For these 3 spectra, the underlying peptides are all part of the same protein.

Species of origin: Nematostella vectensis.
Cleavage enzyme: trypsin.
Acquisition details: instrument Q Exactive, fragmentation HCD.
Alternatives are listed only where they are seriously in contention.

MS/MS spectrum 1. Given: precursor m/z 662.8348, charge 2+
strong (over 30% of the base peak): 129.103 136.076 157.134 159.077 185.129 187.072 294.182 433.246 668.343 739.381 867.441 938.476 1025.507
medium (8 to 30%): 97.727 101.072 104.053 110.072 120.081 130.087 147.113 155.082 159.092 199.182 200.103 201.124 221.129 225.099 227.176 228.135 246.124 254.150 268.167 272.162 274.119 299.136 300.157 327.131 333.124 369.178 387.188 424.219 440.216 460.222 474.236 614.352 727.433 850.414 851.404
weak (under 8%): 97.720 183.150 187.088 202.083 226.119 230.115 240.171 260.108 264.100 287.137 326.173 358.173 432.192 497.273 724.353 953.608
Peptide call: DALSAQAPFGGYK
Assignment confidence: very high, 99%
Assignments: y1 at 147.113; y4 at 424.219; y6 at 668.343; y7 at 739.381; y8 at 867.441; y9 at 938.476; y10 at 1025.507; b2 at 187.072; b3 at 300.157; b4 at 387.188; y1-H2O at 129.103; y1-NH3 at 130.087; y8-NH3 at 850.414; b4-H2O at 369.178; b5-H2O at 440.216; a2 at 159.077; a3 at 272.162; int(AL-CO) at 157.134; int(AL) at 185.129; int(AQ) at 200.103; int(LS) at 201.124; int(SAQ) at 287.137; int(SAQA) at 358.173; immonium Q at 101.072; immonium F at 120.081; immonium Y at 136.076

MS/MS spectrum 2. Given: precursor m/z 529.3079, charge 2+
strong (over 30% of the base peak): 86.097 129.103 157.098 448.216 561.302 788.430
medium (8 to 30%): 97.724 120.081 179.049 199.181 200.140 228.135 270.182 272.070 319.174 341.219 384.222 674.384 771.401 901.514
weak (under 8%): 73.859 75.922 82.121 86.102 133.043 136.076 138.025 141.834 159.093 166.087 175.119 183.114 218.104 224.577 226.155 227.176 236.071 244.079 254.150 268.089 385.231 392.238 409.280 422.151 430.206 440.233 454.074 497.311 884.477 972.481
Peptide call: [+43.0058]-ILNLIESGR
Assignment confidence: high, 90%
Assignments: y1 at 175.119; y3 at 319.174; y4 at 448.216; y5 at 561.302; y6 at 674.384; y7 at 788.430; y8 at 901.514; b1 at 157.098; b2 at 270.182; b3 at 384.222; b4 at 497.311; y4-H2O at 430.206; y7-NH3 at 771.401; y8-NH3 at 884.477; a1 at 129.103; int(LI-CO) at 199.181; int(LN-CO) at 200.140; int(LI) at 227.176; int(LN) at 228.135; int(LNL) at 341.219; immonium L/I at 86.097

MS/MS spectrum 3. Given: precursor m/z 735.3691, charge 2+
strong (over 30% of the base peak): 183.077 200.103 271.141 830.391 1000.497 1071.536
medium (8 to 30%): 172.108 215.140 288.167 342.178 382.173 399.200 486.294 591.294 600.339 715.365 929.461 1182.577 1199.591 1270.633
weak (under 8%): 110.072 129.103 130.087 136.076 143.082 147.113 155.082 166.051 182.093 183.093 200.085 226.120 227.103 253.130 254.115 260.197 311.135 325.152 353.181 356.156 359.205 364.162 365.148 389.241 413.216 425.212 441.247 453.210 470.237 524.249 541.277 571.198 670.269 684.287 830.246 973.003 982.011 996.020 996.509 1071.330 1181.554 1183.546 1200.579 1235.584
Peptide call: AQAQAAVDDNPEIK
Assignment confidence: very high, 99%
Assignments: y1 at 147.113; y2 at 260.197; y3 at 389.241; y4 at 486.294; y5 at 600.339; y6 at 715.365; y7 at 830.391; y8 at 929.461; y9 at 1000.497; y10 at 1071.536; y11 at 1199.591; y12 at 1270.633; b2 at 200.103; b3 at 271.141; b4 at 399.200; b5 at 470.237; b6 at 541.277; y1-H2O at 129.103; y1-NH3 at 130.087; y11-NH3 at 1182.577; y11-H2O++ at 591.294; b2-H2O at 182.093; b2-NH3 at 183.077; b3-H2O at 253.130; b3-NH3 at 254.115; b4-NH3 at 382.173; b5-NH3 at 453.210; b6-NH3 at 524.249; a2 at 172.108; int(AA) at 143.082; int(PE) at 227.103; int(AQAA) at 342.178

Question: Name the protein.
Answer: Aldehyde dehydrogenase domain-containing protein (NEMVEDRAFT_v1g179476, A7RLS5).

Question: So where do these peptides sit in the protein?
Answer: AQAQAAVDDNPEIK (28-41), ILNLIESGR (376-384), DALSAQAPFGGYK (480-492).

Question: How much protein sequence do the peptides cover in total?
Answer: Covered residues: 36/523 (7%).